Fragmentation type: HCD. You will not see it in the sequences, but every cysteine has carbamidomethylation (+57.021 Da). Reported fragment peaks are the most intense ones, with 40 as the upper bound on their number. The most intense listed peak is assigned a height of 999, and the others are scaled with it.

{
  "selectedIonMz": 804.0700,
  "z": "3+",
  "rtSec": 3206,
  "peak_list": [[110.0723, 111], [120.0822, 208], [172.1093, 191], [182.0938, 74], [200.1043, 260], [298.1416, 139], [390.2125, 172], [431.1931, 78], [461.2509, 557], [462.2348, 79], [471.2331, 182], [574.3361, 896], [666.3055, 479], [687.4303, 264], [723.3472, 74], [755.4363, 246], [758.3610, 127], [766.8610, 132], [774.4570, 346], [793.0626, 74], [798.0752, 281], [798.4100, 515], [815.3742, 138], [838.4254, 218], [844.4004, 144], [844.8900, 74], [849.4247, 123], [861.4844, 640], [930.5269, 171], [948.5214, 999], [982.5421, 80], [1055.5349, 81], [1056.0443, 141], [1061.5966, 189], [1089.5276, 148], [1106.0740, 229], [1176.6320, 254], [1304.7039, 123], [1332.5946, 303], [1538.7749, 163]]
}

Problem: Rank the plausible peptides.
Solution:
1. QATFSSIHSFQDLSSSILAQSR: 90%

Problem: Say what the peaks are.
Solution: 110.07: imm. H, 120.08: imm. F, 172.11: a2, 182.09: b2-H2O, 200.10: b2, 390.21: y3, 431.19: b4-NH3, 461.25: y4, 471.23: b9-H2O²⁺, 574.34: y5, 666.31: b12-H2O²⁺, 687.43: y6, 723.35: b13-NH3²⁺, 766.86: b14-NH3²⁺, 774.46: y7, 798.08: p-H2O³⁺, 798.41: p-NH3³⁺, 838.43: y15²⁺, 861.48: y8, 948.52: y9, 1055.53: y19²⁺, 1056.04: y19²⁺ isotope, 1061.60: y10, 1089.53: b10-NH3, 1106.07: y20²⁺, 1176.63: y11, 1304.70: y12, 1332.59: b12-NH3, 1538.77: y14